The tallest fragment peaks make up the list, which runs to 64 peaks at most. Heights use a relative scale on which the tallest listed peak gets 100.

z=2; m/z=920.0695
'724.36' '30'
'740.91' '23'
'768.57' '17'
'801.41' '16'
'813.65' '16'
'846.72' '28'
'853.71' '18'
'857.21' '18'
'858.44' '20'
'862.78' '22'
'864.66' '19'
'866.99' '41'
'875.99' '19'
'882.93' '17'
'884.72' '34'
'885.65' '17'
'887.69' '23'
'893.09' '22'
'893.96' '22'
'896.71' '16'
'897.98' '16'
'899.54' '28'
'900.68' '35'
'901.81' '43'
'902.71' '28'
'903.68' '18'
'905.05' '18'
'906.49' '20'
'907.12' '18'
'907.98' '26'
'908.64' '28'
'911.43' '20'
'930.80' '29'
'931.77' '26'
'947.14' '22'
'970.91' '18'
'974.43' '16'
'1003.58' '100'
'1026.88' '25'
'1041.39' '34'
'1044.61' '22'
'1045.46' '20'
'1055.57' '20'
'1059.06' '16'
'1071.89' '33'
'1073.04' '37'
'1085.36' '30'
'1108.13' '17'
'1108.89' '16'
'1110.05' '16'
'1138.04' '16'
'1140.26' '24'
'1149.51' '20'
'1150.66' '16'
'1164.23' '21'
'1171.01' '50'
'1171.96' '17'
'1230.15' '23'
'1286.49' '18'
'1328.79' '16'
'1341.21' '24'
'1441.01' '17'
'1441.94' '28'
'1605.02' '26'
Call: KLQEGIVTATLLALAGLK
Conf.: 90%
Modified residues: none
Formula: C84H151N21O24
Theoretical neutral mass: 1838.1241 Da
Precursor mass error: +0.2 ppm
Matched intensity: 12%
Neutral mass: 1838.124 Da
Assignments: 768.57: b7, 911.43: prec-H2O++, 970.91: y10, 1071.89: y11, 1171.01: y12, 1171.96: y12 isotope, 1341.21: y14

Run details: Sample species: Selaginella moellendorffii. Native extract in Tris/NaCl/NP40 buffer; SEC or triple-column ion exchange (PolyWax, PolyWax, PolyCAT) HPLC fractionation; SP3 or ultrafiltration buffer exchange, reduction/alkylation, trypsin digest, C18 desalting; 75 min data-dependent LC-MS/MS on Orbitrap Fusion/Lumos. Experimental condition: run type: fraction series; material: green tissue; extract: native protein extract, size exclusion chromatography; fraction: SEC fraction 26. The sample was digested using trypsin. Spectra were acquired on Orbitrap Fusion Lumos. Fragment masses are of low resolution, good to about 0.5 m/z.